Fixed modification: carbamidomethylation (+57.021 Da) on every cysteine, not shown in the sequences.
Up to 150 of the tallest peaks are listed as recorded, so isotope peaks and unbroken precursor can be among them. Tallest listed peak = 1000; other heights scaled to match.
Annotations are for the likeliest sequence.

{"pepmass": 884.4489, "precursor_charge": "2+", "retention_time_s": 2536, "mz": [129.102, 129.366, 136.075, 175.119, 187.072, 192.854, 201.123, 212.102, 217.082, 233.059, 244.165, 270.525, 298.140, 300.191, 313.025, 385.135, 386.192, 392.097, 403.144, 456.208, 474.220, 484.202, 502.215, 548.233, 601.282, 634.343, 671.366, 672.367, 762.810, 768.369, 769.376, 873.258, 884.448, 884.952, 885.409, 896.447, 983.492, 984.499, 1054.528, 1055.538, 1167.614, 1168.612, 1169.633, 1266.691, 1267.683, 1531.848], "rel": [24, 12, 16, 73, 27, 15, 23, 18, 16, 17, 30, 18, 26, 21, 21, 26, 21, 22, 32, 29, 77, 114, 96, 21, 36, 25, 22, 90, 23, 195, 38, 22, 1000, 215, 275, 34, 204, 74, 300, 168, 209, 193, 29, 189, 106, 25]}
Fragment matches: 175.119 (y1); 768.369 (y6); 896.447 (y7); 983.492 (y8); 1054.528 (y9); 1167.614 (y10); 1266.691 (y11); 187.072 (b2); 403.144 (b4); 502.215 (b5); 601.282 (b6); 385.135 (b4-H2O); 484.202 (b5-H2O); 474.220 (a5); 884.448 (precursor++); 201.123 (TV internal); 217.082 (DT internal); 300.191 (TVV internal); 136.075 (imm(Y)); 769.376 (y6 M+1); 884.952 (precursor++ M+1); 984.499 (y8 M+1); 1055.538 (y9 M+1); 1168.612 (y10 M+1); 1267.683 (y11 M+1)
Ranked matches:
1. GEDTVVIASKPYAFDR, probability 99%
Modifications: none
Molecular formula: C79H122N20O26
Protein's organism: Homo sapiens

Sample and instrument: The specimen is from Homo sapiens. Acquired with HCD fragmentation.